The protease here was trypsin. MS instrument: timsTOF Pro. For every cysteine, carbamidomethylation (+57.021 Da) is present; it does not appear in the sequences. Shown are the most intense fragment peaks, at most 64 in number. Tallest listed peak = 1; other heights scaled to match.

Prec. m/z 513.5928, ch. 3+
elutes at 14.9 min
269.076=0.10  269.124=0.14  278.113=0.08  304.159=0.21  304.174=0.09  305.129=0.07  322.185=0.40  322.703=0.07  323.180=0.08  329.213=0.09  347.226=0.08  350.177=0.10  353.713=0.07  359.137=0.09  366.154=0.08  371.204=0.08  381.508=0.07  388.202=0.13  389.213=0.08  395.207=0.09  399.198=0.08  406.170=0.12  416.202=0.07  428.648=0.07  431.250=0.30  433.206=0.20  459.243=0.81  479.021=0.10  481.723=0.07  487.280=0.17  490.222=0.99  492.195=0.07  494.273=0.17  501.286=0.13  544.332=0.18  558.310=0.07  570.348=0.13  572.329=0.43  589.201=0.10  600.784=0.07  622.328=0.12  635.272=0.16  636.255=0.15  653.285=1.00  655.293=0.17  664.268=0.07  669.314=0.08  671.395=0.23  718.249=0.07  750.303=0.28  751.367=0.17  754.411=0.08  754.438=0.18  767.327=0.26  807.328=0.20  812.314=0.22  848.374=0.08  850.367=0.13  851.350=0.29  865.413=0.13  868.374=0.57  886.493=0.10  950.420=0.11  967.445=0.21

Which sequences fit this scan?
ALHHIVTNYGEER
Assignment confidence: almost certain

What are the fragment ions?
y2 at 304.159, y3 at 433.206, y4 at 490.222, y5 at 653.285, y6 at 767.327, y7 at 868.374, y8 at 967.445, b3 at 322.185, b4 at 459.243, b5 at 572.329, b6 at 671.395, b8 at 886.493, y5-H2O at 635.272, y5-NH3 at 636.255, y6-NH3 at 750.303, y7-H2O at 850.367, y7-NH3 at 851.350, y8-NH3 at 950.420, y10-NH3^2+ at 600.784, y11-NH3^2+ at 669.314, b3-H2O at 304.174, b7-H2O at 754.438, a4 at 431.250, a5 at 544.332, internal-NY at 278.113

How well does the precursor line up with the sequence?
Theoretical m/z 513.5952; mass error -4.7 ppm.

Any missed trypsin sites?
Missed sites: 0.

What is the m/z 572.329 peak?
The identity of the m/z 572.329 peak is b5: the first 5 residues (ALHHI), charge 1+.

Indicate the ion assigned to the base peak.
For m/z 653.285, the assignment is y5: the last 5 residues (YGEER), charge 1+.